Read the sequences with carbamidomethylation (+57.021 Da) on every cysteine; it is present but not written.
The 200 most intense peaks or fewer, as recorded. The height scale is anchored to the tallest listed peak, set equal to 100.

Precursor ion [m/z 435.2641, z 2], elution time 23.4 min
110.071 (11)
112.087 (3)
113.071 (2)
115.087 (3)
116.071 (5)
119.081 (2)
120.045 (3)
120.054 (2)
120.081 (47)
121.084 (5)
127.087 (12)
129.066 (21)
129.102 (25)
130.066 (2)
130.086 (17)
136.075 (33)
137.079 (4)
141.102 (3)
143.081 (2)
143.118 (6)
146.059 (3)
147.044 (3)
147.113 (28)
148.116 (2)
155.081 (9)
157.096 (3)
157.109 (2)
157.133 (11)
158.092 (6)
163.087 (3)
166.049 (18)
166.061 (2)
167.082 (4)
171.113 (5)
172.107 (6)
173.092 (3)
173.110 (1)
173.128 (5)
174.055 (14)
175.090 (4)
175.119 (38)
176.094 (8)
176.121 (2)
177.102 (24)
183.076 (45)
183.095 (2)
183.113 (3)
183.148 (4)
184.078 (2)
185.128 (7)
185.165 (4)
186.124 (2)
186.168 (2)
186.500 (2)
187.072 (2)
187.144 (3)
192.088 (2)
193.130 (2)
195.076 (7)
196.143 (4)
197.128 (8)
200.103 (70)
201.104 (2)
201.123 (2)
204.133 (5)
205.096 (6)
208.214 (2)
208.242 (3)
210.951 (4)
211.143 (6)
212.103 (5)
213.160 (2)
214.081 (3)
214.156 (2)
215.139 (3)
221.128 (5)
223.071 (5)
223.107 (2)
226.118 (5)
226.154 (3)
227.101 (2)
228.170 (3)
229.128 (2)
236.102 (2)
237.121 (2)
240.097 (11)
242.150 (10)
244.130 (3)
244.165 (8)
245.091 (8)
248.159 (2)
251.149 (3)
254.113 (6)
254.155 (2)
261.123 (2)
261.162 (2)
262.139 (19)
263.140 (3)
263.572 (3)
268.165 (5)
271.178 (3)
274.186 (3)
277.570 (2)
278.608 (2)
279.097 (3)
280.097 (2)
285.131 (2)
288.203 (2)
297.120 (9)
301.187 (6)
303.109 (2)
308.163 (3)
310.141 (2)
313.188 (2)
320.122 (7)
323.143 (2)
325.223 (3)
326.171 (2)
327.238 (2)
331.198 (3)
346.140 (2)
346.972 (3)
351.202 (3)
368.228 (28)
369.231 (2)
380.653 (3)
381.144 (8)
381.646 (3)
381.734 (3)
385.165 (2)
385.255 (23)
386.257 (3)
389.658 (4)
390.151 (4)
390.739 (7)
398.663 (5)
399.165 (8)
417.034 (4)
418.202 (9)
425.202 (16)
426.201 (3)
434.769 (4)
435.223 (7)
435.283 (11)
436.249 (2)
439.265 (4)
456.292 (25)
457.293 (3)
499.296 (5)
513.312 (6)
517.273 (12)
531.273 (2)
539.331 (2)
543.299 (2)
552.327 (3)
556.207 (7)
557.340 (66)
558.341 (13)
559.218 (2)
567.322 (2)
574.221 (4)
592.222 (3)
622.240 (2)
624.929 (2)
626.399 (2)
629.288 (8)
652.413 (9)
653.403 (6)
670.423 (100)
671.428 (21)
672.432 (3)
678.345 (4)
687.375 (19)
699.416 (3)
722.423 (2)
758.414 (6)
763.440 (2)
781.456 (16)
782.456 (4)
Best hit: AQLTAPLR
Conf.: 0.99
Close rivals: nothing close
Mods: none; Calculated mass: 868.5131 Da; Precursor error: +0.7 ppm; Explained intensity: 42%; Cleavages seen: 6 of 7; Measured neutral mass: 868.514 Da; Residues whose order the peaks leave open: A1-Q2
Peak labels:
| m/z | ion |
|---|---|
| 175.119 | y1 |
| 288.203 | y2 |
| 385.255 | y3 |
| 456.292 | y4 |
| 557.340 | y5 |
| 670.423 | y6 |
| 200.103 | b2 |
| 313.188 | b3 |
| 157.109 | y1-18 |
| 158.092 | y1-17 |
| 271.178 | y2-17 |
| 368.228 | y3-17 |
| 439.265 | y4-17 |
| 539.331 | y5-18 |
| 652.413 | y6-18 |
| 653.403 | y6-17 |
| 781.456 | y7-17 |
| 390.739 | y7-18^2 |
| 183.076 | b2-17 |
| 172.107 | a2 |
| 155.081 | internal TA-18 |
| 173.092 | internal TA |
| 183.148 | internal PL-28 |
| 187.144 | internal LT-28 |
| 197.128 | internal LT-18 |
| 211.143 | internal PL |
| 214.156 | internal QL-28 |
| 215.139 | internal LT |
| 242.150 | internal QL |
| 112.087 | Imm-R-17 |
| 173.110 | a2 isotope |
| 176.121 | y1 isotope |
| 201.104 | b2 isotope |
| 369.231 | y3-17 isotope |
| 386.257 | y3 isotope |
| 457.293 | y4 isotope |
| 558.341 | y5 isotope |
| 671.428 | y6 isotope |
| 672.432 | y6 2nd isotope |
| 782.456 | y7-17 isotope |

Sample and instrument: The digesting enzyme was trypsin. Spectra from Q Exactive, fragmentation method HCD.